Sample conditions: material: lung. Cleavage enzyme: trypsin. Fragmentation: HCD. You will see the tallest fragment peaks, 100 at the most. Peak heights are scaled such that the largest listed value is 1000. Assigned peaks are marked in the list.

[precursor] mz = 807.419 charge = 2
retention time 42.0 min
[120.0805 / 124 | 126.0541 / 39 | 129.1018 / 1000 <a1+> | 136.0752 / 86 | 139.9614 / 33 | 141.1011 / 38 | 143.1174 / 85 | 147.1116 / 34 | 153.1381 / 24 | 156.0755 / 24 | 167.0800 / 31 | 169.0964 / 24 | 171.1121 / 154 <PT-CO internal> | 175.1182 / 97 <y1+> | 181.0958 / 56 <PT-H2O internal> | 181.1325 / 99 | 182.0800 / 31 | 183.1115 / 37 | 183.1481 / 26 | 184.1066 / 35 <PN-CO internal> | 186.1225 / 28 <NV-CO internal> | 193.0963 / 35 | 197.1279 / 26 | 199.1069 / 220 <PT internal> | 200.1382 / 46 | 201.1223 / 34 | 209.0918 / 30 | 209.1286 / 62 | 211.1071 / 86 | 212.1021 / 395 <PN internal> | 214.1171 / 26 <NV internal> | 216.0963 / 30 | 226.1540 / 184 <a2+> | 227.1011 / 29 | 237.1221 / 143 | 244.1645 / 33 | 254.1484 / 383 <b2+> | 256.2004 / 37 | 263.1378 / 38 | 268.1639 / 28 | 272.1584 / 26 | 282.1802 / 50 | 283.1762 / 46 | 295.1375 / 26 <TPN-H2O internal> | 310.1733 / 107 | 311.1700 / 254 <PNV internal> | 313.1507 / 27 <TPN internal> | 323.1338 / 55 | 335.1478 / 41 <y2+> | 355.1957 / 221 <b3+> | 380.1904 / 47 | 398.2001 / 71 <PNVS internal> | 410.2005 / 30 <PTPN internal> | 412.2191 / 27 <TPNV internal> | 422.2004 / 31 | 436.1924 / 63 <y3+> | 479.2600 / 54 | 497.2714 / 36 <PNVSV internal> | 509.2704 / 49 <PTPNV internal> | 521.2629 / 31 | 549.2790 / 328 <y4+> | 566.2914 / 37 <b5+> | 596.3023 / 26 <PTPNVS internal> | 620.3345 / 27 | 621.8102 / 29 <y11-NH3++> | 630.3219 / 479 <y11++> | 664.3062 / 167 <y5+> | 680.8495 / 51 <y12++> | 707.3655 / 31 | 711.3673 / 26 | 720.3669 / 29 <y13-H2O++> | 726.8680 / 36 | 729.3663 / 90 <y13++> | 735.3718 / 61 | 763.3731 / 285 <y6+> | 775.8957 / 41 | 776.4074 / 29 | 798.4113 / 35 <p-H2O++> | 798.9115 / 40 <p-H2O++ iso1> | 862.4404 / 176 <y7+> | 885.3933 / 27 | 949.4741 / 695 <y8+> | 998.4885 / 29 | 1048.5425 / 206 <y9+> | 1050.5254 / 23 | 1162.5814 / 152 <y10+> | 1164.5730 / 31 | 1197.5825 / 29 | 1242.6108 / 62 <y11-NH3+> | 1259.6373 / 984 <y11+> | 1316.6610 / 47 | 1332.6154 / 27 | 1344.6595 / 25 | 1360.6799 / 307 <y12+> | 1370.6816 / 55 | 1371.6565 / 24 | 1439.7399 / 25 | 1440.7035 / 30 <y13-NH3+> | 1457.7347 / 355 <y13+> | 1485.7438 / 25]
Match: (cam)-VPTPNVSVVDLTC(cam)R
Chance of being right: 0.80
Lower-ranked matches: something unlisted - 0.20
Precursor neutral mass: 1612.823 Da